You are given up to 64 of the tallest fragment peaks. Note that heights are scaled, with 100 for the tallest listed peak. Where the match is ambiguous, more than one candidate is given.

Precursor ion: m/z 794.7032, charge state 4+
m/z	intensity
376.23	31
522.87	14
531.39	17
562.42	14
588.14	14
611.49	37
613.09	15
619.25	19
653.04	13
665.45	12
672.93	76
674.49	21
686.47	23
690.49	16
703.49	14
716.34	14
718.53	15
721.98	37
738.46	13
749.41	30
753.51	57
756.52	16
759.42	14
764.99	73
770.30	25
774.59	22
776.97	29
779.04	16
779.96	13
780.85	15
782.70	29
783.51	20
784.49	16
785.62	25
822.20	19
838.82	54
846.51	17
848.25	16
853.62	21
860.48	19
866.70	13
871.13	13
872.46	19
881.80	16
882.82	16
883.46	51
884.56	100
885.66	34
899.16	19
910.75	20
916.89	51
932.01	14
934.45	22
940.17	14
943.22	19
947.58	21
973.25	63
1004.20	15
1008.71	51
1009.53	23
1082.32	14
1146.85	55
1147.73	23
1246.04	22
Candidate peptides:
1. (tmt)-GLQVRPAPLSAELQAALAM(ox)EPTPGGVK(tmt) (fairly high)
Precursor error: -0.1 ppm | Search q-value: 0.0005 | Protein's organism: Homo sapiens | Neutral mass: 3174.784 Da
Annotated peaks:
376.23  y1 +K(tmt)
686.47  y5
884.56  y7 +PT
672.93  y11(2+)
883.46  y24(3+)
916.89  b16(2+)
973.25  b17(2+) +L
1082.32  b19(2+) +AM(ox)
1146.85  b20(2+) +E
1246.04  b22(2+) +PT
885.66  y7 M+1

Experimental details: Sample origin: Homo sapiens. Conditions of this sample: fraction: 17. The protease used was trypsin. Instrument: Orbitrap Fusion Lumos, CID. MS2 resolution: low (0.5 m/z tolerance).